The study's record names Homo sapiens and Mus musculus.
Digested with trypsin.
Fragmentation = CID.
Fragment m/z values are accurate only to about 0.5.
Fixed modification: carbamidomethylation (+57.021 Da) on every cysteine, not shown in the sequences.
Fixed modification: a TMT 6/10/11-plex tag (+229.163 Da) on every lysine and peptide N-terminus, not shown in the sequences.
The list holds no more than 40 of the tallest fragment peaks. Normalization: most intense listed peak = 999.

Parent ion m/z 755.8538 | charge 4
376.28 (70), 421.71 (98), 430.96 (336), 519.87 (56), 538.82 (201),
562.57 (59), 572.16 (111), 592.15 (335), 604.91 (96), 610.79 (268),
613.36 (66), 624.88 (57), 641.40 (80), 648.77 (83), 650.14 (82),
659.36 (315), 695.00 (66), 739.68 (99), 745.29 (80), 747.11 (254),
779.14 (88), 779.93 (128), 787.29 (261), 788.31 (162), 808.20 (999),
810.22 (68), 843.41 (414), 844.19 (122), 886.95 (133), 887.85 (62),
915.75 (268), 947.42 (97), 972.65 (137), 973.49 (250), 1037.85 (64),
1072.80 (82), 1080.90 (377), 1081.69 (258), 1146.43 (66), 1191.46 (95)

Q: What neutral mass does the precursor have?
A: The m/z less the proton mass (1.00728), all multiplied by 4, is 3019.386 Da.

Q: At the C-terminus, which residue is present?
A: Lysine, symbol K.

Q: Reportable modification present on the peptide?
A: The answer is no.

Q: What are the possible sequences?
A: PSGTSQCEDGSAGGFQHLDMHSEK [near certain]

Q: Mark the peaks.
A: 808.20: y12++ | 843.41: y13++ | 1080.90: b19++ | 430.96: y5++ | 592.15: y3+ | 659.36: b5+ | 610.79: y15+++ | 915.75: y15++ | 787.29: b6+ | 538.82: b8++ or y12+++ | 788.31: b6+ isotope | 886.95: y14++ | 572.16: b4+ | 947.42: b7+ | 1191.46: b9+ | 641.40: b5-H2O+ | 745.29: y18+++ | 376.28: y1+ | 613.36: y8++ | 695.00: b12-H2O++ | 1146.43: b20++ | 1037.85: y17++ | 562.57: y13+++ | 624.88: b10++

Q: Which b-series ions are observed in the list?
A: b4, b5, b6, b7, b9, b10, b19 and b20.

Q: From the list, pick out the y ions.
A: y1, y3, y5, y8, y12, y13, y14, y15, y17 and y18.